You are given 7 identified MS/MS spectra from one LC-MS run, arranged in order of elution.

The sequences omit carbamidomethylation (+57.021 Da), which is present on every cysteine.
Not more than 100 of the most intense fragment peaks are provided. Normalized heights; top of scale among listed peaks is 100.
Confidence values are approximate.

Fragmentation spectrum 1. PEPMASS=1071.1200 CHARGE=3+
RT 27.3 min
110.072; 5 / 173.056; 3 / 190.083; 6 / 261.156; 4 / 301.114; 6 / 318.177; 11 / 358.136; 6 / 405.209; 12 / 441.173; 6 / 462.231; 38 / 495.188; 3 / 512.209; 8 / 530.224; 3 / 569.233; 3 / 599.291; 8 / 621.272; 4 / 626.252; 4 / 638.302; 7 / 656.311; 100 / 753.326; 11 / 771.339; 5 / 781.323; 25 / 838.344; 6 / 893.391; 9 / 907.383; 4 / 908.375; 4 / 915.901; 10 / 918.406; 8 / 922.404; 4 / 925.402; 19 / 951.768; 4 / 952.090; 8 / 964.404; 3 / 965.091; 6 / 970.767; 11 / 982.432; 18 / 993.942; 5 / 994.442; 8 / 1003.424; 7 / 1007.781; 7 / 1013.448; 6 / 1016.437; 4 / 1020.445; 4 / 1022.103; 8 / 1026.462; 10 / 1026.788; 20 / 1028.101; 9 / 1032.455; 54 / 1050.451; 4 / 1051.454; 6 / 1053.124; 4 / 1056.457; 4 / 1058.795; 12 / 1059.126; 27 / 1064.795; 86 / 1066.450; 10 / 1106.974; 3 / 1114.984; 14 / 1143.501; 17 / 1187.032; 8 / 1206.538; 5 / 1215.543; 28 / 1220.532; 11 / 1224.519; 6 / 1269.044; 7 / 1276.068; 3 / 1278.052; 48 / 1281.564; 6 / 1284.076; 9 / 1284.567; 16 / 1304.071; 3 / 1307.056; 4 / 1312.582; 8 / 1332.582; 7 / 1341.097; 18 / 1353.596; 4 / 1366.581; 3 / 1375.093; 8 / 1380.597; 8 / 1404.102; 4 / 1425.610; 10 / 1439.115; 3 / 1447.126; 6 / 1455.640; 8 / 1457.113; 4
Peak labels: {"261.156": "y3 +GGK", "318.177": "y4 +G", "405.209": "y5 +S", "462.231": "y6 +G", "599.291": "y7 +H", "656.311": "y8 +G", "771.339": "y9 +D", "925.402": "y11 +PG", "982.432": "y12 +G", "1281.564": "y16", "1425.610": "y18 +GS", "915.901": "y23^2", "1187.032": "y29^2", "1215.543": "y30^2 +G", "1284.076": "y31^2 +H", "1312.582": "y32^2 +G", "1341.097": "y33^2 +G", "1455.640": "y36^2 +GTA", "970.767": "y36^3", "1032.455": "y38^3 +GQ", "173.056": "b2 +DG", "301.114": "b3 +Q", "358.136": "b4 +G", "530.224": "b6 +TA", "781.323": "b9 +GGH", "838.344": "b10 +G", "1224.519": "b15", "1380.597": "b16 +R", "893.391": "b21^2", "993.942": "b24^2 +GSG", "1114.984": "b27^2 +GGQ", "1143.501": "b28^2 +G", "1220.532": "b30^2 +PG", "1278.052": "b31^2 +D", "1375.093": "b33^2 +GH", "1447.126": "b35^2 +GS", "638.302": "y8-H2O", "753.326": "y9-H2O", "908.375": "y11-NH3", "1206.538": "y15-H2O", "907.383": "y23-NH3^2", "1304.071": "y32-NH3^2", "1332.582": "y33-NH3^2", "441.173": "b5-H2O", "512.209": "b6-H2O", "569.233": "b7-H2O", "626.252": "b8-H2O", "964.404": "b12-H2O", "1013.448": "b25-H2O^2", "1269.044": "b31-H2O^2", "1366.581": "b33-NH3^2", "1064.795": "prec-H2O^3", "110.072": "imm. H", "994.442": "b24^2 isotope", "1284.567": "y31^2 isotope"}
Shortlist: {"DGQGTAGGHGSGGGQRPGGGHGSGGGQGPGDGHGSGGGK with an M+1 precursor": "probable, 90%"}
Molecular formula: C123H188N52O51
Calculated mass: 3209.3716 Da
Explained intensity: 79%

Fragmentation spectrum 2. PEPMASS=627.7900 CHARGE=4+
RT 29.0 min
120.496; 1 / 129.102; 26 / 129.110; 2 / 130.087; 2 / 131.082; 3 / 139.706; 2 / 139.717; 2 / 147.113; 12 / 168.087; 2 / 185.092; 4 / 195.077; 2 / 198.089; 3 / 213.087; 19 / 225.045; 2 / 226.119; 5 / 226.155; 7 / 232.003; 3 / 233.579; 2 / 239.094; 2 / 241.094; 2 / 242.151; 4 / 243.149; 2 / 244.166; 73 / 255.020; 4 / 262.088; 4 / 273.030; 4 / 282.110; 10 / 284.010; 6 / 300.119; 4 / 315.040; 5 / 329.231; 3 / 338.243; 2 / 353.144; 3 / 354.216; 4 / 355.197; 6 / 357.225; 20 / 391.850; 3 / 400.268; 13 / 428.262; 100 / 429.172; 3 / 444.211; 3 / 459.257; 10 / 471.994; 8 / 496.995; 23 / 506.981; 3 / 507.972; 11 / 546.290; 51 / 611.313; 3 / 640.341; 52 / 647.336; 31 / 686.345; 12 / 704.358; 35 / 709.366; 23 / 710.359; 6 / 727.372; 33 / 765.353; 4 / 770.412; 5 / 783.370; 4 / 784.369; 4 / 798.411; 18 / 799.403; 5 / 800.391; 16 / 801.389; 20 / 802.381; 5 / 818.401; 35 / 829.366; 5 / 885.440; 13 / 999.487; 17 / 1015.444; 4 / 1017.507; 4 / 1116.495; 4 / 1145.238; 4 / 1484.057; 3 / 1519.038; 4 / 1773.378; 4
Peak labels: {"147.113": "y1 +K", "244.166": "y2 +P", "459.257": "y4 +SQ", "546.290": "y5 +S", "647.336": "y6 +T", "704.358": "y7 +G", "818.401": "y8 +N", "357.225": "b3 +RTV", "428.262": "b4 +A", "640.341": "b6 +PD", "727.372": "b7 +S", "798.411": "b8 +A", "885.440": "b9 +S", "999.487": "b10 +N", "129.102": "y1-H2O", "130.087": "y1-NH3", "226.155": "y2-H2O", "354.216": "y3-H2O", "355.197": "y3-NH3", "686.345": "y7-H2O", "800.391": "y8-H2O", "709.366": "b7-H2O", "329.231": "a3", "400.268": "a4", "770.412": "a8", "185.092": "internal PD-CO", "213.087": "internal PD", "226.119": "internal QP", "262.088": "internal M[Oxidation]N", "282.110": "internal PDS-H2O", "300.119": "internal PDS", "444.211": "internal KEDA"}
Shortlist: {"RTVAPDSASNKEDATM[Oxidation]NGTSSQPK": "probable, 90%"}
Molecular formula: C99H166N32O42S
Calculated mass: 2507.1558 Da
Mass error: -9.9 ppm
Explained intensity: 78%

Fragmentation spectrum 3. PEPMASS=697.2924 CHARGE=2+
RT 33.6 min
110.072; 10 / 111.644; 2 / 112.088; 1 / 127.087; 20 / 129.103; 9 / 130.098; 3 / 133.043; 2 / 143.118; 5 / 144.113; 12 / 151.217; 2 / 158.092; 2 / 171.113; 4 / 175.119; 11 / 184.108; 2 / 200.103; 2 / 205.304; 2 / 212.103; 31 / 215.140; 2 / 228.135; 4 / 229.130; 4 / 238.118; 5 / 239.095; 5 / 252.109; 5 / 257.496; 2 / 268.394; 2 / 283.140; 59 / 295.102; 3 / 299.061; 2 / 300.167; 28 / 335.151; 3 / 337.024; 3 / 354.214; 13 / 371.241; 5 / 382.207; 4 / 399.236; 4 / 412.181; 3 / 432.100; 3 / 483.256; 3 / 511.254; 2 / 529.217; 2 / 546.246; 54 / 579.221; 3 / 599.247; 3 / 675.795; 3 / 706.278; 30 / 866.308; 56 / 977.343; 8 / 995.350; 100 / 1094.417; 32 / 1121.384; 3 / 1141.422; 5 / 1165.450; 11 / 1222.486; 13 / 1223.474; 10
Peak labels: {"175.119": "y1 +R", "335.151": "y2 +C", "546.246": "y4 +PN", "706.278": "y5 +C", "866.308": "y6 +C", "995.350": "y7 +E", "1094.417": "y8 +V", "1165.450": "y9 +A", "1222.486": "y10 +G", "229.130": "b2 +[Carbamyl]-KG", "300.167": "b3 +A", "399.236": "b4 +V", "158.092": "y1-NH3", "529.217": "y4-NH3", "977.343": "y7-H2O", "212.103": "b2-NH3", "283.140": "b3-NH3", "382.207": "b4-NH3", "511.254": "b5-NH3", "144.113": "a1", "371.241": "a4", "143.118": "internal AV-CO", "171.113": "internal AV", "228.135": "internal GAV", "112.088": "imm. R-NH3", "133.043": "imm. C(cam)"}
Shortlist: {"[Carbamyl]-KGAVECCPNCR": "secure, 99%"}
Molecular formula: C52H88N20O19S3
Calculated mass: 1392.5697 Da
Mass error: +0.4 ppm
Explained intensity: 79%

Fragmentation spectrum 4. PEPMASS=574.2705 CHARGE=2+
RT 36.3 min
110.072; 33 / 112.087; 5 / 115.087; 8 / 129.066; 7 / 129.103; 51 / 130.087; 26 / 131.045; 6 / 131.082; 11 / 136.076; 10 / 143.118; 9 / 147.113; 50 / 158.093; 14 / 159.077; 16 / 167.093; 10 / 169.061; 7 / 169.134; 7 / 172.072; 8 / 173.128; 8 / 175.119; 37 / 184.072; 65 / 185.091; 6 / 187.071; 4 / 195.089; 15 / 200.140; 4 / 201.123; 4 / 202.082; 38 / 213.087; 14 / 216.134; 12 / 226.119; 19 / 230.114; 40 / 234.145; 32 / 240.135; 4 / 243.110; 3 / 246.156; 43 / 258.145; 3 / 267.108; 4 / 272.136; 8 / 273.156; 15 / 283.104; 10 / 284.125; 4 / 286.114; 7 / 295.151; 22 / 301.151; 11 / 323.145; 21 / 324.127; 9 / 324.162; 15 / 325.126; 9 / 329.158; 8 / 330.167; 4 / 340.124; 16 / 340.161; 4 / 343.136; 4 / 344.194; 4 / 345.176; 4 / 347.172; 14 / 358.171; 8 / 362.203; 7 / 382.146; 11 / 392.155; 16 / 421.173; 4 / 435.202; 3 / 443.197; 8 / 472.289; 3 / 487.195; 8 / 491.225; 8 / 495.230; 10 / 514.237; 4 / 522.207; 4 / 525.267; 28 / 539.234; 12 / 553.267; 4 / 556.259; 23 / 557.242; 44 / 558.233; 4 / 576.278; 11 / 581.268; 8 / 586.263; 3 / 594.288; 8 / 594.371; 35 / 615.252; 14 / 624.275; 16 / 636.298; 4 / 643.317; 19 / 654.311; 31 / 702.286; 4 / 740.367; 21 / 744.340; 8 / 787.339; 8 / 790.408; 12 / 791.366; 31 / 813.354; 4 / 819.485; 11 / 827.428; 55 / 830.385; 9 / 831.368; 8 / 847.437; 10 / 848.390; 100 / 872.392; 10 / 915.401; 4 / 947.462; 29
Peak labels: {"147.113": "y1 +K", "234.145": "y2 +S", "362.203": "y3 +Q", "525.267": "y4 +Y", "654.311": "y5 +E", "791.366": "y6 +H", "848.390": "y7 +G", "947.462": "y8 +V", "129.103": "y1-H2O", "130.087": "y1-NH3", "216.134": "y2-H2O", "344.194": "y3-H2O", "345.176": "y3-NH3", "636.298": "y5-H2O", "830.385": "y7-H2O", "831.368": "y7-NH3", "421.173": "internal EYQ", "487.195": "internal GHEY", "558.233": "internal HEYQ", "110.072": "imm. H", "136.076": "imm. Y"}
Shortlist: {"[Acetyl]-SAVGHEYQSK": "probable, 90%"}
Molecular formula: C49H74N14O18
Calculated mass: 1146.5306 Da
Mass error: -3.6 ppm
Explained intensity: 32%

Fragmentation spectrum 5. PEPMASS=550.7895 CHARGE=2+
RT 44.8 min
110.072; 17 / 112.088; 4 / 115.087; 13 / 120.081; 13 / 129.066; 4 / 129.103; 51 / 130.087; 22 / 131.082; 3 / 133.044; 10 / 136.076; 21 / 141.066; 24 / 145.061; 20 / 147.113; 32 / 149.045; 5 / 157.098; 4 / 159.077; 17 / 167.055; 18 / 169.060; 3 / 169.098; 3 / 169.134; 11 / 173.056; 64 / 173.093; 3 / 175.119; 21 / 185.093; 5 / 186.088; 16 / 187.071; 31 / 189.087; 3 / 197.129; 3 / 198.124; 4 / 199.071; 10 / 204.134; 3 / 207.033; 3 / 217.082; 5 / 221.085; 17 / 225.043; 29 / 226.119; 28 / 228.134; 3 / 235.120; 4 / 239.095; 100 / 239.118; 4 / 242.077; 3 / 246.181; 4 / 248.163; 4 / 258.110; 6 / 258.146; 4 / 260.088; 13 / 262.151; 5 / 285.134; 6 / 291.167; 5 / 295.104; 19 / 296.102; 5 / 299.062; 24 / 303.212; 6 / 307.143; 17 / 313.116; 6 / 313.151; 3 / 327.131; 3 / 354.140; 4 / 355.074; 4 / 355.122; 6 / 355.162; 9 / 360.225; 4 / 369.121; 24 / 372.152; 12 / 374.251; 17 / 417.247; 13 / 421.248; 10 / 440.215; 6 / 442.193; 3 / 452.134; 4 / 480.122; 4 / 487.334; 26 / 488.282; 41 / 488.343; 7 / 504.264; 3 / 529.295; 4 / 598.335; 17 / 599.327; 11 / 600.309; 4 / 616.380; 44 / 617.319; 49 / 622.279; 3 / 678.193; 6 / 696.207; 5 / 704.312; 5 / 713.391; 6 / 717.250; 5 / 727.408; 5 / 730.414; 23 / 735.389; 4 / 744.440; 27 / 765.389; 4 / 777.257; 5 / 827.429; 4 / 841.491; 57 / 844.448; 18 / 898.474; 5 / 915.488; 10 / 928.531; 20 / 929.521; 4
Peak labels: {"147.113": "y1 +K", "303.212": "y2 +R", "374.251": "y3 +A", "487.334": "y4 +I", "616.380": "y5 +E", "744.440": "y6 +Q", "841.491": "y7 +P", "421.248": "y7^2", "928.531": "y8 +S", "173.056": "b1 +[Carbamyl]-E", "260.088": "b2 +S", "129.103": "y1-H2O", "130.087": "y1-NH3", "727.408": "y6-NH3", "242.077": "b2-H2O", "145.061": "a1", "313.151": "internal SPQ", "355.162": "internal PQE", "442.193": "internal SPQE", "112.088": "imm. R-NH3"}
Shortlist: {"[Carbamyl]-ESPQEIARK": "secure, 99%"}
Molecular formula: C45H77N15O17
Calculated mass: 1099.5622 Da
Mass error: +2.1 ppm
Explained intensity: 33%

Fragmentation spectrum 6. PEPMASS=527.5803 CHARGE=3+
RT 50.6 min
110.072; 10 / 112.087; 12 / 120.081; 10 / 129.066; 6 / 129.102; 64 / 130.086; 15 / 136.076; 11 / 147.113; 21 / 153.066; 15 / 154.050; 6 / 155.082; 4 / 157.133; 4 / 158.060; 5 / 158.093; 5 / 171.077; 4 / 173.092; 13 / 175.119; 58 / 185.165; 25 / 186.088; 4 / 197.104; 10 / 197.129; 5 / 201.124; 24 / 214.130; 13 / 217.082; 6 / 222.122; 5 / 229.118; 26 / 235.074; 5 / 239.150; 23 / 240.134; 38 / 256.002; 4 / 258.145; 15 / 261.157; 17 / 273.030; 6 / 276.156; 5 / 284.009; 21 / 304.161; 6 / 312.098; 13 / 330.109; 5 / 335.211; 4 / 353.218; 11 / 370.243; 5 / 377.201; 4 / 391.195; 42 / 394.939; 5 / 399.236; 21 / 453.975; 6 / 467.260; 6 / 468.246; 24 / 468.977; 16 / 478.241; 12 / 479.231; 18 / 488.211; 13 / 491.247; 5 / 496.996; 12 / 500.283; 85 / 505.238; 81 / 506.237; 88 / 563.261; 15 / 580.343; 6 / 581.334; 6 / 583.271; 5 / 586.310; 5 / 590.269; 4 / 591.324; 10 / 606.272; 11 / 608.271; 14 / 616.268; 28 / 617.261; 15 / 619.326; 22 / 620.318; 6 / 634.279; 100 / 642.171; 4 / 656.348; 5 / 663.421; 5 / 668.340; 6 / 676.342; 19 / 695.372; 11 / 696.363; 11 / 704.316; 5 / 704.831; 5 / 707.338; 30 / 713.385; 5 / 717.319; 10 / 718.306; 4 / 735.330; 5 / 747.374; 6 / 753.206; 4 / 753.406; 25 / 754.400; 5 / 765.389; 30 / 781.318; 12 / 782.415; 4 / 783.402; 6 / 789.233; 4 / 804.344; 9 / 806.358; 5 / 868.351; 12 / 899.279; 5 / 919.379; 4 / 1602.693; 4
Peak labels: {"175.119": "y1 +R", "304.161": "y2 +E", "391.195": "y3 +S", "505.238": "y4 +N", "634.279": "y5 +E", "781.318": "y6 +M[Oxidation]", "868.351": "y7 +S", "370.243": "b3 +QKI", "713.385": "b6 +DLD", "158.093": "y1-NH3", "488.211": "y4-NH3", "616.268": "y5-H2O", "617.261": "y5-NH3", "717.319": "y6-CH4SO", "804.344": "y7-CH4SO", "919.379": "y8-CH4SO", "239.150": "b2-H2O", "240.134": "b2-NH3", "353.218": "b3-NH3", "467.260": "b4-H2O", "468.246": "b4-NH3", "580.343": "b5-H2O", "581.334": "b5-NH3", "695.372": "b6-H2O", "696.363": "b6-NH3", "782.415": "b7-H2O", "112.087": "imm. R-NH3"}
Shortlist: {"QKIDLDSM[Oxidation]ENSER": "secure, 99%"}
Molecular formula: C62H105N19O27S
Calculated mass: 1579.7148 Da
Mass error: +2.7 ppm
Explained intensity: 37%

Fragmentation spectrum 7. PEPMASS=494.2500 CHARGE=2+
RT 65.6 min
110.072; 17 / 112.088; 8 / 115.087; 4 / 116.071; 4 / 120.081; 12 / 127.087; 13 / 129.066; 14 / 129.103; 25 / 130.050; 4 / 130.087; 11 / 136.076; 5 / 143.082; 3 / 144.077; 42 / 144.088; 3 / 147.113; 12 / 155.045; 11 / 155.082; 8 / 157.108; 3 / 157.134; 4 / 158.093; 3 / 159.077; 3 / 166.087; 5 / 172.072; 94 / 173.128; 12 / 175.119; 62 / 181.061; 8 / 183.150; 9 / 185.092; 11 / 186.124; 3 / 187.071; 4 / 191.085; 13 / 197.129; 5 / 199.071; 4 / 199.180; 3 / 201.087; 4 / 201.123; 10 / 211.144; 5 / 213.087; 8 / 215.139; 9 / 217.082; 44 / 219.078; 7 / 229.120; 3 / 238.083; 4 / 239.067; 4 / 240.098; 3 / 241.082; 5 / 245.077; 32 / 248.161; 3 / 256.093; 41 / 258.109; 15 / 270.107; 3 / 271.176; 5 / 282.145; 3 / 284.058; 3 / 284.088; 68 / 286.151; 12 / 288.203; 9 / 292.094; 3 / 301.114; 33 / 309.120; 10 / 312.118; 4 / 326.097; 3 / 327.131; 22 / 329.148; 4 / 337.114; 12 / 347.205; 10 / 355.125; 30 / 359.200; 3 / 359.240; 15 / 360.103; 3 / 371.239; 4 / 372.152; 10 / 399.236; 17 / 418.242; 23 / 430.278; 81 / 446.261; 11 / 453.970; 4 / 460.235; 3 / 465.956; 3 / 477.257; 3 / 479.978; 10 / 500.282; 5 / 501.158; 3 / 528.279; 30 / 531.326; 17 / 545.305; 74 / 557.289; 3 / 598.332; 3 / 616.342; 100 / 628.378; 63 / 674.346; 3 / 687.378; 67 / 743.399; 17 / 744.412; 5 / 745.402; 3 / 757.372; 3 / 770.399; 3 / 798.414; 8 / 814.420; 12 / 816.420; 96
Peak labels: {"175.119": "y1 +R", "288.203": "y2 +L", "359.240": "y3 +A", "430.278": "y4 +A", "545.305": "y5 +D", "616.342": "y6 +A", "687.378": "y7 +A", "816.420": "y8 +E", "172.072": "b1 +[Carbamyl]-Q", "301.114": "b2 +E", "372.152": "b3 +A", "157.108": "y1-H2O", "158.093": "y1-NH3", "271.176": "y2-NH3", "528.279": "y5-NH3", "598.332": "y6-H2O", "798.414": "y8-H2O", "284.088": "b2-NH3", "355.125": "b3-NH3", "144.077": "a1", "115.087": "internal AA-CO", "143.082": "internal AA", "159.077": "internal AD-CO", "187.071": "internal AD", "201.087": "internal EA", "258.109": "internal AAD", "329.148": "internal AADA", "112.088": "imm. R-NH3"}
Shortlist: {"[Carbamyl]-QEAADAALR": "probable, 90%"}
Molecular formula: C39H66N14O16
Calculated mass: 986.4781 Da
Mass error: +7.4 ppm
Explained intensity: 56%

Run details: Source species: Homo sapiens. HEK293T cell lysate digested and fractionated offline into 12 fractions; each fraction analysed by LC-MS/MS on a Q Exactive in duplicate (A/B). Sample conditions: strain: HEK293T; material: cells; method: Q Exactive, data-dependent MS/MS. Proteolysis was carried out with trypsin. Fragment ions were generated by HCD.